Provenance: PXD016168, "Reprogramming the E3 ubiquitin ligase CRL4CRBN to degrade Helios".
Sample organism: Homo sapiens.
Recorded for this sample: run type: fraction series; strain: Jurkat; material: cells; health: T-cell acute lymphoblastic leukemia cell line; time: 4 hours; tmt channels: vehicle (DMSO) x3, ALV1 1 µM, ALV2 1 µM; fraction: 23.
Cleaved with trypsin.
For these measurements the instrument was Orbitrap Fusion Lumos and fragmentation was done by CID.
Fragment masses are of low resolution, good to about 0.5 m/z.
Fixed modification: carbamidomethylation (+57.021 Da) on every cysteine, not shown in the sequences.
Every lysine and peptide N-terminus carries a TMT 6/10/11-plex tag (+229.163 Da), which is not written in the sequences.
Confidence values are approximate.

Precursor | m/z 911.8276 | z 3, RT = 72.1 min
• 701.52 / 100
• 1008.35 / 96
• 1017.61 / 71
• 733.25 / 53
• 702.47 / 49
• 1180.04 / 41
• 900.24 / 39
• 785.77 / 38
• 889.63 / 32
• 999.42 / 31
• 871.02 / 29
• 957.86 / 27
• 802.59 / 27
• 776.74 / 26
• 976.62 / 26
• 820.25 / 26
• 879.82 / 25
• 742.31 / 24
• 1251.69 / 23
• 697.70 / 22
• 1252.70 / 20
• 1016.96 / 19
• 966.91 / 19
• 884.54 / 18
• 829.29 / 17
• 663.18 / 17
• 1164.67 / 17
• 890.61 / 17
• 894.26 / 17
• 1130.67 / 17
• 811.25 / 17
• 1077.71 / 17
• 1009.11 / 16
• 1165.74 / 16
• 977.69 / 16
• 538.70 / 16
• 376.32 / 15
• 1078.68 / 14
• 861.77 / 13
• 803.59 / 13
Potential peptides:
- VVASVHASISGSSASSTSSTPEVK - 90%
Molecular formula: C110[13C]8H199N29[15N]2O42; Error: +0.4 ppm; Intensity explained: 69%; Backbone bonds with an ion: 9 of 23; Measured neutral mass: 2732.461 Da; Order taken from the database: V1-S12, S13-A14, P21-V23
Fragment annotation: {"376.32": "y1", "663.18": "b12++", "697.70": "b13-H2O++", "701.52": "y4", "702.47": "y4 isotope", "733.25": "b14-H2O++", "742.31": "b14++", "776.74": "b15-H2O++", "785.77": "b15++", "802.59": "y5", "803.59": "y5 isotope", "820.25": "b16-H2O++", "829.29": "b16++", "879.82": "b17++", "889.63": "y6", "890.61": "y6 isotope", "966.91": "b19++", "976.62": "y7", "977.69": "y7 isotope", "1008.35": "b20-H2O++", "1077.71": "y8", "1078.68": "y8 isotope", "1164.67": "y9", "1180.04": "b23++", "1251.69": "y10", "1252.70": "y10 isotope"}